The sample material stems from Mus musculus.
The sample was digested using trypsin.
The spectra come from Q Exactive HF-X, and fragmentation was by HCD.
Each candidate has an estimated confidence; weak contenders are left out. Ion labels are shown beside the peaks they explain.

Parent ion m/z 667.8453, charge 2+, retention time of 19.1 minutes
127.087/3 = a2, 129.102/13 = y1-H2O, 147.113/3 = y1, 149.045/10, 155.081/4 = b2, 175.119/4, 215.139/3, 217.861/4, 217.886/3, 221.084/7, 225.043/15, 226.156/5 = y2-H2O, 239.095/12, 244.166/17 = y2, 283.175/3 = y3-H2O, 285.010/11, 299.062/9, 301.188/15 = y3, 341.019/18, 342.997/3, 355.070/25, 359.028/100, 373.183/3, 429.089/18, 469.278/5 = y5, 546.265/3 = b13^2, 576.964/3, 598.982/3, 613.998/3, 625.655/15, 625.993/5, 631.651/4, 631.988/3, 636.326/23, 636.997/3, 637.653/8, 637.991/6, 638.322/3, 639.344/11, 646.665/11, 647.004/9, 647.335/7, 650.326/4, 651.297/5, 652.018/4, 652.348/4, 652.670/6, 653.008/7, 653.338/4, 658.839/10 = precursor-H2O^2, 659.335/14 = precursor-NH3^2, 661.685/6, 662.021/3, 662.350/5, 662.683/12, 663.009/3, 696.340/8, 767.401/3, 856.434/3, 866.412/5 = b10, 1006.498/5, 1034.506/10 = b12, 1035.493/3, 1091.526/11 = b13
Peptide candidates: {"GPSGERGAPGPAGPK": "fairly confident, 90%"}
Modifications: none | Elemental formula: C56H91N19O19 | Error: +1.6 ppm | Explained intensity: 21% | Source protein: Collagen alpha-1(I) chain (Col1a1, P11087) | Location: 495-509 | Residues whose order the peaks leave open: G1-P2, S3-G10, P11-A12